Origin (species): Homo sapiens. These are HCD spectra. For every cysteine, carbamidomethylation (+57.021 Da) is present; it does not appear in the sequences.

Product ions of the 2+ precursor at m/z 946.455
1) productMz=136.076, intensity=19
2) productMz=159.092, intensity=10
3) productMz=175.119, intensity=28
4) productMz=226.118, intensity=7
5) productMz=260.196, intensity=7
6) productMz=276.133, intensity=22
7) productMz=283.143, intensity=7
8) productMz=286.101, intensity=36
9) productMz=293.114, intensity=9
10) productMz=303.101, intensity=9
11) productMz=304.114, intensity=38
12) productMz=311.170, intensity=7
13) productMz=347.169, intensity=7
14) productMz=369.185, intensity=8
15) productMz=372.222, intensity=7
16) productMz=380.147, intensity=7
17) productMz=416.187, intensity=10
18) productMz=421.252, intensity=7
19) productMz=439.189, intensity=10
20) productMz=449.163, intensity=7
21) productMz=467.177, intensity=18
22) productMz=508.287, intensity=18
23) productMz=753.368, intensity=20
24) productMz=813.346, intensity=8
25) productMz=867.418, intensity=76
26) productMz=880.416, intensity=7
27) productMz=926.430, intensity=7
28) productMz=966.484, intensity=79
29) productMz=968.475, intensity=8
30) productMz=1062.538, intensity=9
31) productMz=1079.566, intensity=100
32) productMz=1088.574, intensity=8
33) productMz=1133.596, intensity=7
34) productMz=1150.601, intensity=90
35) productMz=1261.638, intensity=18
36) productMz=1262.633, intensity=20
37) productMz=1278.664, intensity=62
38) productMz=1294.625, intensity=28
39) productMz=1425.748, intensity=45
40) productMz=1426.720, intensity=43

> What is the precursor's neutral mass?
That works out to 1890.895 Da: (m/z − 1.00728) × 2.

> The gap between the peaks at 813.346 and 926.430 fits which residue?
Spacing 113.084 -> leucine or isoleucine (L/I), residue mass 113.084.

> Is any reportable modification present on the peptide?
Modifications to report: none.

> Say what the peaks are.
175.119 (y1); 421.252 (y3); 508.287 (y4); 753.368 (y6); 867.418 (y7); 966.484 (y8); 1079.566 (y9); 1150.601 (y10); 1278.664 (y11); 1425.748 (y12); 304.114 (b3); 467.177 (b4); 813.346 (b7); 926.430 (b8); 1062.538 (y9-NH3); 1133.596 (y10-NH3); 1261.638 (y11-NH3); 286.101 (b3-H2O); 449.163 (b4-H2O); 276.133 (internal FQ); 293.114 (internal EY); 347.169 (internal FQA); 380.147 (internal SEY); 136.076 (imm. Y); 1262.633 (y11-NH3 iso1)

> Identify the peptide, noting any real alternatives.
1. SSEYFQALVNNMSFVR, 0.99

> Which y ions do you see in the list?
y1, y3, y4, y6, y7, y8, y9, y10, y11 and y12.

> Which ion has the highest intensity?
m/z 1079.566 is labelled y9, which refers to the last 9 residues (LVNNMSFVR), charge 1+.